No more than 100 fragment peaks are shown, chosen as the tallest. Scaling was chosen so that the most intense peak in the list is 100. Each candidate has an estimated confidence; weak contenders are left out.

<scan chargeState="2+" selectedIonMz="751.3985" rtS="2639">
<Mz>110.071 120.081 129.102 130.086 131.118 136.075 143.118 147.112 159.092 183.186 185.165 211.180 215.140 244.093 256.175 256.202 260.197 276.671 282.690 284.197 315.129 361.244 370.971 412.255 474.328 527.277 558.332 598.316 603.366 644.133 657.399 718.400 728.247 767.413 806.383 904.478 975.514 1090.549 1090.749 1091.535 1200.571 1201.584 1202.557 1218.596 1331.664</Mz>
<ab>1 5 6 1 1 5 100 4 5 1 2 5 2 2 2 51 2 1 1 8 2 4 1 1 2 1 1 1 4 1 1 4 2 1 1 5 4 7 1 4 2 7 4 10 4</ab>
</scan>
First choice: [+57.0215]-IIQDAWDELTLK
Confidence: 70%
Competing matches: nothing close
Neutral mass: 1500.782 Da
Identified fragments: 129.102 y1-H2O | 130.086 y1-NH3 | 143.118 a1 | 147.112 y1 | 159.092 immonium W | 215.140 internal LT | 244.093 internal QD | 256.202 a2 | 260.197 y2 | 284.197 b2 | 315.129 internal QDA | 361.244 y3 | 412.255 b3 | 474.328 y4 | 527.277 b4 | 598.316 b5 | 603.366 y5 | 718.400 y6 | 904.478 y7 | 975.514 y8 | 1090.549 y9 | 1091.535 y9 13C | 1201.584 y10-NH3 | 1218.596 y10

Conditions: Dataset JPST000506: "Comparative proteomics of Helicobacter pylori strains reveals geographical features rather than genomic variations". Sample details: organism: Helicobacter pylori. The peptides result from digestion with trypsin.